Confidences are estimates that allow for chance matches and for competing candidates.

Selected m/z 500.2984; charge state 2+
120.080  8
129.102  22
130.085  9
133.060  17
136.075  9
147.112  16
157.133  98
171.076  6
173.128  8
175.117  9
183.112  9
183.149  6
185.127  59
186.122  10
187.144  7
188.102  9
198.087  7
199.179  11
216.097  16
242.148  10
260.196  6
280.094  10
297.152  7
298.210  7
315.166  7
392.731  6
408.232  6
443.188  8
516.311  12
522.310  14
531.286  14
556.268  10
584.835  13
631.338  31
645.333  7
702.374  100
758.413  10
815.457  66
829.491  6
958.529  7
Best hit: ALIADQQLK [90%]
Modifications: none | Formula: C44H78N12O14 | Calculated mass: 998.5760 Da | Share of listed intensity explained: 65% | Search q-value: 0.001 | Protein: Small ribosomal subunit protein bS16m (mrps-16, Q10129) | Residues: 112-120 | Precursor neutral mass: 998.582 Da | Residues the ladder does not order: A1-L2
Marked peaks:
129.102  y1-18
130.085  y1-17
147.112  y1
157.133  a2
185.127  b2
242.148  internal QL
260.196  y2
298.210  b3
408.232  y7^2
443.188  internal ADQQ
516.311  y4
631.338  y5
702.374  y6
815.457  y7

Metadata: Species sampled: Caenorhabditis elegans. The sample: material: embryos; treatment: heat stress (26 °C); extract: GFP-Trap immunoprecipitation. The protease here was trypsin. Precursors were fragmented using HCD; instrument: Orbitrap Exploris 480.